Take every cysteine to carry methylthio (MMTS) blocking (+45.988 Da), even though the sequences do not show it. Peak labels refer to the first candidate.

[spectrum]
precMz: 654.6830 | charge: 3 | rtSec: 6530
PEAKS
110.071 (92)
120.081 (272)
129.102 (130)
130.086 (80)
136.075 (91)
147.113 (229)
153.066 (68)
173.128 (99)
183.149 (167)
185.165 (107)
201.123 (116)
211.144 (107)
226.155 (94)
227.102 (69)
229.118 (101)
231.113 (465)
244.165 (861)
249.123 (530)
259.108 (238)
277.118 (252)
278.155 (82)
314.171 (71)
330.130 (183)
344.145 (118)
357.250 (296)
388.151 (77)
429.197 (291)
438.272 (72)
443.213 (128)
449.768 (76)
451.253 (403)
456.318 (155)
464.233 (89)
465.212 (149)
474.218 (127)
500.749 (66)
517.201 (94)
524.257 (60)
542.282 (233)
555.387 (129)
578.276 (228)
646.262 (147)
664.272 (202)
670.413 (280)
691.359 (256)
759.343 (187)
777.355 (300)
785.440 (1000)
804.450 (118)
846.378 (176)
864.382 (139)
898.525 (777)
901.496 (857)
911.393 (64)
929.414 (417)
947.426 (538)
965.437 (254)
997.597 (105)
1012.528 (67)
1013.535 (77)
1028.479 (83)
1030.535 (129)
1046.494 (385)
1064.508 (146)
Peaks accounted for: y1 = 147.11, y2 = 244.17, y3 = 357.25, y4 = 456.32, y5 = 555.39, y6 = 670.41, y7 = 785.44, y8 = 898.53, y8 2+ = 449.77, y9 = 997.60, b4 = 517.20, b4 2+ = 259.11, b5 = 664.27, b6 = 777.36, b7 = 864.38, b8 = 965.44, b9 = 1064.51, y1-H2O = 129.10, y1-NH3 = 130.09, y2-H2O = 226.16, b5-H2O = 646.26, b6-H2O = 759.34, b7-H2O = 846.38, b8-H2O = 947.43, b8-H2O 2+ = 474.22, b9-H2O = 1046.49, int(LS-CO) = 173.13, int(LP-CO) = 183.15, int(LS) = 201.12, int(LP) = 211.14, int(ID) = 229.12, int(DVV) = 314.17, int(DDV) = 330.13, int(IDD) = 344.15, int(DDVV) = 429.20, int(VIDD) = 443.21, immonium H = 110.07, immonium F = 120.08, immonium Y = 136.08
Peptide call: ESYHFLSTVIDDVVLPK - 0.99
Modifications: none
Chemical formula: C91H140N20O28
Matched intensity: 64%
Backbone bonds with an ion: 13 of 16
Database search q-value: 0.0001
Measured neutral mass: 1961.027 Da
Order not shown by the fragments: E1-H4
Likely co-fragmented peptide: EFEPLLNWMK, 2+, precursor 653.83. Ions: b2 = 277.12, y2 = 278.16, y3 = 464.23, y4 = 578.28, y5 = 691.36, y7 = 901.50, y8 = 1030.54

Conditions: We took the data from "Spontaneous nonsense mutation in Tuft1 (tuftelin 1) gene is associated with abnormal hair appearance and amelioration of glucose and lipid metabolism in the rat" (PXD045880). The biological source of the sample is Rattus norvegicus. Recorded for this sample: strain: BXH6 recombinant inbred; material: liver; genotype: wild type. Digestion enzyme: trypsin. Instrument used: Orbitrap Exploris 480. Fragmentation used: HCD.